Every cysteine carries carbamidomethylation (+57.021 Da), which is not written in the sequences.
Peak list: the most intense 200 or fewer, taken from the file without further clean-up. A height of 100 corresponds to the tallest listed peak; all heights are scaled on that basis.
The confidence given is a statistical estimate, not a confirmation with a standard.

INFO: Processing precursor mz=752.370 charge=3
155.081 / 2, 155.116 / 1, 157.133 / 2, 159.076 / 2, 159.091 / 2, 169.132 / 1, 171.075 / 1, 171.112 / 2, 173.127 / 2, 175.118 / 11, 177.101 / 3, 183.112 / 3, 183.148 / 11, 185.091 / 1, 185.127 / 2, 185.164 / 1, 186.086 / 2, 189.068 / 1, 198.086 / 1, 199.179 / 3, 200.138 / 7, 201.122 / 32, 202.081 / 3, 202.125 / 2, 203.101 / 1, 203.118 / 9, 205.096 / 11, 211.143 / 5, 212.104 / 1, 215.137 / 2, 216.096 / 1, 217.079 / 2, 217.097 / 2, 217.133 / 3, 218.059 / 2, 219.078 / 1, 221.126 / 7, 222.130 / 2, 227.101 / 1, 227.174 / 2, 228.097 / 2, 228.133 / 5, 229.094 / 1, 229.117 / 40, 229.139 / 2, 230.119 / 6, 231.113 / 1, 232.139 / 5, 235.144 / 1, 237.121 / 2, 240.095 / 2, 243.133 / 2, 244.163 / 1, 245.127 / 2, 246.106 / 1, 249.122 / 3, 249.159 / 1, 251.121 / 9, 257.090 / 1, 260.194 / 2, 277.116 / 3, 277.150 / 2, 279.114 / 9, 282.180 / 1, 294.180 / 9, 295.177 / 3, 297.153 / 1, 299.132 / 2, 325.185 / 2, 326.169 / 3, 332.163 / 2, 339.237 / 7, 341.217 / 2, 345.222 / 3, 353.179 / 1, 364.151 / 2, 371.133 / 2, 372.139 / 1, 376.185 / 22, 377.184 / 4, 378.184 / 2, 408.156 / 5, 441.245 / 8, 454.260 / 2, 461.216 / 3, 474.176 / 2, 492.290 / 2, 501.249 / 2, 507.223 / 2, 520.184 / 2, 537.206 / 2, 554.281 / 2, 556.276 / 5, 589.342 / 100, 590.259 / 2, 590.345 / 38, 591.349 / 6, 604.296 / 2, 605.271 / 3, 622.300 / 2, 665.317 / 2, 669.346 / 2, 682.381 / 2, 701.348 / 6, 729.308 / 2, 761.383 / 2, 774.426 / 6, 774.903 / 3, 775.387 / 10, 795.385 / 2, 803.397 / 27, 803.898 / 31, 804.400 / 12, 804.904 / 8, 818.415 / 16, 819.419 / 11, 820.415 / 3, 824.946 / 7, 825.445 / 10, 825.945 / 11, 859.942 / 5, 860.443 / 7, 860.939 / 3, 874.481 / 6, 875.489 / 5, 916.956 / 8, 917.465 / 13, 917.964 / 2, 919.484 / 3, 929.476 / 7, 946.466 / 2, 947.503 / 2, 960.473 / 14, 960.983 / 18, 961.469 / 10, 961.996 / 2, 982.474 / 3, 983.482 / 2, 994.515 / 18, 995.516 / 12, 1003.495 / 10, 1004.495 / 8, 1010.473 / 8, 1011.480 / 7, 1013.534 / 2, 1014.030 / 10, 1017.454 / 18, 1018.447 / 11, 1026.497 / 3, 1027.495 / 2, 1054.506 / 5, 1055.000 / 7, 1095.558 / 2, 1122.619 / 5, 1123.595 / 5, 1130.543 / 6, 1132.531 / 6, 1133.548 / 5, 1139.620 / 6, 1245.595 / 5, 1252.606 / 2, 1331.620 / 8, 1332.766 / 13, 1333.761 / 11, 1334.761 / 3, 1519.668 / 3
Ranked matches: unidentified
Measured neutral mass: 2254.088 Da

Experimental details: enzyme=trypsin. For these measurements the instrument was Q Exactive.